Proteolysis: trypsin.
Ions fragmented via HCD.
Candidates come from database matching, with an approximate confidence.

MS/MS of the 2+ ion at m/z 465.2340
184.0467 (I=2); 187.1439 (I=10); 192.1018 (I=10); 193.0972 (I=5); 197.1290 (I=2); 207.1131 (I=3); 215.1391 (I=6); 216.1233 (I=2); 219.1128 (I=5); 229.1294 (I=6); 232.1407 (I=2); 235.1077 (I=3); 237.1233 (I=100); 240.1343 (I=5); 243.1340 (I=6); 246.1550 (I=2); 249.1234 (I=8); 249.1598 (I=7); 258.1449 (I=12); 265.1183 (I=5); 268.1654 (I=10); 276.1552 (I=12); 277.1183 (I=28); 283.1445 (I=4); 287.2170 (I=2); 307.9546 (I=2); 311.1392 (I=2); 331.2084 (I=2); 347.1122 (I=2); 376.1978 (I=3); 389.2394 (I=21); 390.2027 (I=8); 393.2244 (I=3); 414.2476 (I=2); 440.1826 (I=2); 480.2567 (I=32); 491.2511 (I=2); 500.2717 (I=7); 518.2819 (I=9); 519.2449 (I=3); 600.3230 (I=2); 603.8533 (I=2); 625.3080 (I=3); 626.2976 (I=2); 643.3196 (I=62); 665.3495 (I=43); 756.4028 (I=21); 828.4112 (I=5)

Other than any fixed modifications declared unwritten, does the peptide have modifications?
No reportable modification.

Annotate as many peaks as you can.
internal EL-CO: 215.1391
a2: 237.1233
internal EL: 243.1340
internal FE-CO: 249.1234
y2-H2O: 258.1449
b2: 265.1183
y2: 276.1552
internal FE: 277.1183
internal YF-CO: 283.1445
internal YF: 311.1392
y3: 389.2394
internal FEL: 390.2027
internal YFE: 440.1826
y4-H2O: 500.2717
y4: 518.2819
internal FELE: 519.2449
y5: 665.3495
y6: 828.4112

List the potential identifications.
TYFELEK
Reliability: firm
Probably mixed in: ATIYSFAR/2 at m/z 464.75, with y2 246.1550, y3 393.2244, y4 480.2567, y5 643.3196, y6 756.4028